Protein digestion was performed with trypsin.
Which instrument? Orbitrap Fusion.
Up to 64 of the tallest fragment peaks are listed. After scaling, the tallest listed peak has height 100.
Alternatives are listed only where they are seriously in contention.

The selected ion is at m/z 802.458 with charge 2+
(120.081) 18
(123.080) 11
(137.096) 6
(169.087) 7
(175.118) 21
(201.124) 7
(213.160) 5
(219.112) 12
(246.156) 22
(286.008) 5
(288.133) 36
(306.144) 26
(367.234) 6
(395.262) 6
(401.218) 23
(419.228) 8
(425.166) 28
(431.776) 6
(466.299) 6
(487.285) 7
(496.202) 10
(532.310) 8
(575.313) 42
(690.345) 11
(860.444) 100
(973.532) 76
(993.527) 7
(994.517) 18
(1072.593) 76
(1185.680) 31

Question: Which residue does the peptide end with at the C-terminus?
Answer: R = arginine.

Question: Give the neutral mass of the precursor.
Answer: A neutral mass of 1602.901 Da follows from (m/z − 1.00728) × 2.

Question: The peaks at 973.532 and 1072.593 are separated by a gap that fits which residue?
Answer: The interval measures 99.061 and matches valine (V), residue mass 99.068.

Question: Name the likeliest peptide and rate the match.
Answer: AFSLIVLGLDSLEAR
Confidence in the match: 0.99
Competing matches: none in contention

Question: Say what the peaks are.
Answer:
175.12: y1
246.16: y2
575.31: y5
690.35: y6
860.44: y8
973.53: y9
1072.59: y10
1185.68: y11
219.11: b2
306.14: b3
419.23: b4
532.31: b5
288.13: b3-H2O
401.22: b4-H2O
201.12: int SL
213.16: int IV
120.08: imm. F

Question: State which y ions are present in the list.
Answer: y1, y2, y5, y6, y8, y9, y10 and y11.